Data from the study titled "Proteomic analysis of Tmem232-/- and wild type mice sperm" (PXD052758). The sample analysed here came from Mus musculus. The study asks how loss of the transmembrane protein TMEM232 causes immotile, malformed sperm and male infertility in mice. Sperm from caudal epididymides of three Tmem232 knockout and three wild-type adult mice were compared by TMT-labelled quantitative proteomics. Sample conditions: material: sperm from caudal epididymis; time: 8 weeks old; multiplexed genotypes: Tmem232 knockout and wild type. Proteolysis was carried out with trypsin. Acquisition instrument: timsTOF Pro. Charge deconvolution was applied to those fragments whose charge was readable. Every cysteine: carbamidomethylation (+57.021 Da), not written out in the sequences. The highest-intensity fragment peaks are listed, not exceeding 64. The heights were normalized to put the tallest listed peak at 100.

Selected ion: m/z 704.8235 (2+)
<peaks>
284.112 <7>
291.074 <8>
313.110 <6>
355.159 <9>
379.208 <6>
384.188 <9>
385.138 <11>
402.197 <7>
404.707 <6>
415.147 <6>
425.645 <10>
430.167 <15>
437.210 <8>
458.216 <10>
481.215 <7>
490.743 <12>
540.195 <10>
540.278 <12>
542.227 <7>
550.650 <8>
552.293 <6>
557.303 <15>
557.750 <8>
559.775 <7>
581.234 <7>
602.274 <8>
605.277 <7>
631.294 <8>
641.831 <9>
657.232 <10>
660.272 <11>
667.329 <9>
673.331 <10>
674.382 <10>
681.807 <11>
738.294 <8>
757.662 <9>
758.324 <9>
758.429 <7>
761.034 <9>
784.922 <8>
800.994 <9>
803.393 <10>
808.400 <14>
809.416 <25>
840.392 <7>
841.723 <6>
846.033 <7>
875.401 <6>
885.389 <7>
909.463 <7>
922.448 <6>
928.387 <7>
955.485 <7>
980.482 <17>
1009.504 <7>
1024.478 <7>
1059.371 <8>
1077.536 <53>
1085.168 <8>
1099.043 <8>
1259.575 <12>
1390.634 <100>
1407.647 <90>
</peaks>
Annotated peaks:
404.707  y7 2+
490.743  y9 2+
540.278  y5-NH3
557.303  y5
631.294  y12-H2O 2+
738.294  b7
808.400  y7
909.463  y8
980.482  y9
1077.536  y10
Matches: {"ESDPATHNEPGVR": "firm, 99%"}
PTMs: none; Molecular formula: C57H89N19O23; Calculated mass: 1407.6379 Da; Precursor mass error: -3.8 ppm; Explained intensity: 19%; Bonds covered: 6 of 12; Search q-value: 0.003; From protein: Septin-11 (Septin11, Q8C1B7); Location: 67-79; Measured neutral mass: 1407.632 Da; Cleavage: one end was not made by the enzyme; Residues the ladder does not order: E1-D3, E9-R13